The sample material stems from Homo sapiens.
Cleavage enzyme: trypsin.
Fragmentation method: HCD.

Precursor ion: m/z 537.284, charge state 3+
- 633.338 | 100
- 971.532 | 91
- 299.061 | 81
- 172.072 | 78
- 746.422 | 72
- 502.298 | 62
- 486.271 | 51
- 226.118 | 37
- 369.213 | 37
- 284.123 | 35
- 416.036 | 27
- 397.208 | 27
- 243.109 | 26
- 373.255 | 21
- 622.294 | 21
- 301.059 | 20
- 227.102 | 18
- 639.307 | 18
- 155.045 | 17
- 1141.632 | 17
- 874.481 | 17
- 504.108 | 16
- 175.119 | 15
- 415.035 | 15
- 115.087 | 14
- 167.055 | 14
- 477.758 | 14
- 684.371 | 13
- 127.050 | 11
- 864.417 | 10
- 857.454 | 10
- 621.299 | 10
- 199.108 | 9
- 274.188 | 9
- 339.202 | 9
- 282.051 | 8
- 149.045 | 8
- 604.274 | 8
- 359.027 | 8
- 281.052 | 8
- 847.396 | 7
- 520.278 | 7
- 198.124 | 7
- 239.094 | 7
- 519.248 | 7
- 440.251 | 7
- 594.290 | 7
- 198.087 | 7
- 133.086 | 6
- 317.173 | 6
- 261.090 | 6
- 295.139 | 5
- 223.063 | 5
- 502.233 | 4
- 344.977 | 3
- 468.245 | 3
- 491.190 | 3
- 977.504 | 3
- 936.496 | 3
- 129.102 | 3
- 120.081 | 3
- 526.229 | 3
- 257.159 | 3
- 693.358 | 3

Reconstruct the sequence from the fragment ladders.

Precursor (3+) at m/z 537.284: neutral mass 1608.830 Da.

y ions: C-terminus first, starting mass water plus a proton (19.018):
y1 175.119: +156.101 = R
y2 274.188: +99.069 = V
y3 373.255: +99.067 = V
y4 502.298: +129.043 = E
y5 633.338: +131.040 = M
y6 746.422: +113.084 = L/I
y7 874.481: +128.059 = Q
y8 971.532: +97.051 = P
y10 1141.632: +170.100 = a gap consistent with A + V, or G + L/I
Remaining mass between the last y ion and MH+: 468.21 = an unresolved gap

b series, reading in from the N-terminus, initial value a proton (1.007):
b2 172.072: +171.065 = a gap consistent with G + N
b3 243.109: +71.037 = A
b? 526.229: +283.120 = a gap consistent with P + W
b? 639.307: +113.078 = L/I
b? 864.417: +225.110 = a gap consistent with P + Q
b? 977.504: +113.087 = L/I

The complement of y 1141.632 lies 226.10 from b 243.109: a gap consistent with E + P
The complement of y 1141.632 lies 57.02 from b 526.229: G

Together the steps give [gap 171.065]A[gap 226.10]GLPQLMEVVR, with each open stretch written as its mass. I and L are not distinguished.

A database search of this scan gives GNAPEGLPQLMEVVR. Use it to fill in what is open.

Gap 171.065 -> GN (171.064)
Gap 226.10 -> PE (226.095)
The peptide's calculated mass is 1608.829 Da.

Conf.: 99%
Fragment ions: 175.119 = y1; 274.188 = y2; 373.255 = y3; 502.298 = y4; 633.338 = y5; 317.173 = y5(2+); 746.422 = y6; 874.481 = y7; 971.532 = y8; 486.271 = y8(2+); 1141.632 = y10; 684.371 = y12(2+); 172.072 = b2; 243.109 = b3; 526.229 = b6; 639.307 = b7; 864.417 = b9; 977.504 = b10; 257.159 = y2-NH3; 857.454 = y7-NH3; 477.758 = y8-NH3(2+); 155.045 = b2-NH3; 621.299 = b7-H2O; 847.396 = b9-NH3; 198.124 = int(PQ-CO); 199.108 = int(PE-CO); 226.118 = int(PQ); 227.102 = int(PE); 261.090 = int(ME); 284.123 = int(PEG); 339.202 = int(LPQ); 397.208 = int(PEGL); 502.233 = int(QLME)